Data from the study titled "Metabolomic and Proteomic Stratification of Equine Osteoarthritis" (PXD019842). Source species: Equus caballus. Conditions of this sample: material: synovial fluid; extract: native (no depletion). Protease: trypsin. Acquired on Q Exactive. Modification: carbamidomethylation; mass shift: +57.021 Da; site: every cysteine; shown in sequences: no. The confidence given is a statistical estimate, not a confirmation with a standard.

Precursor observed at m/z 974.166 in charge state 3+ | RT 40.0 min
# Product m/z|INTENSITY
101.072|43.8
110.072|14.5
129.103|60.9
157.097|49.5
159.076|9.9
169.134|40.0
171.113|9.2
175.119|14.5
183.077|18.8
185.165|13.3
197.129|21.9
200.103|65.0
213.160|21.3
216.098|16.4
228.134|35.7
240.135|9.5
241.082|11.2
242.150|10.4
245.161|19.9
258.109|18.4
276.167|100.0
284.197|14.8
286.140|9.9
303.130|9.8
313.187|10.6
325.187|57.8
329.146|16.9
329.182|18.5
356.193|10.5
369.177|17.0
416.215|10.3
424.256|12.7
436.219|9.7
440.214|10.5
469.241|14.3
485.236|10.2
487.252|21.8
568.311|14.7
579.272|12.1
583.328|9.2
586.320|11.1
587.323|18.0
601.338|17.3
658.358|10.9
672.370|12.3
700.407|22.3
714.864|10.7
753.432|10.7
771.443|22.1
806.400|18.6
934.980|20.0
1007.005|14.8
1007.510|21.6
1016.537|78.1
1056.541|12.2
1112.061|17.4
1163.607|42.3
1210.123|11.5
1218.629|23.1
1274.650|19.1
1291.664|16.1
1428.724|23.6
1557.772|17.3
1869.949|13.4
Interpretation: GVAQEPVQVGSPTIEHQFPLGAVTSDTR - 99%
Modifications: none; Formula: C127H202N36O43; Share of listed intensity explained: 72%; Backbone bonds with an ion: 16 of 27; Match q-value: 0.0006; Species: Equus caballus; Observed mass: 2919.476 Da; Peptide ends: one end was not made by the enzyme
Fragment matches: {"immonium Q": 101.07, "immonium H": 110.07, "a2": 129.10, "b2": 157.10, "internal PV-CO": 169.13, "internal VA": 171.11, "y1": 175.12, "internal PV": 197.13, "internal AQ": 200.10, "b3": 228.13, "internal LGA": 242.15, "internal QE": 258.11, "y2": 276.17, "internal SPT": 286.14, "internal PVQ": 325.19, "internal AQE": 329.15, "internal GAVT": 329.18, "b4": 356.19, "internal PVQV": 424.26, "b5": 485.24, "internal PVQVGS": 568.31, "y5": 579.27, "y13++": 714.86, "y8": 806.40, "y17++": 934.98, "y19++": 1007.01, "y19++ iso1": 1007.51, "y10": 1016.54, "y20++": 1056.54, "y21-NH3++": 1112.06, "y11": 1163.61, "y23-NH3++": 1210.12, "y23++": 1218.63, "y12-NH3": 1274.65, "y12": 1291.66, "y13": 1428.72, "y14": 1557.77}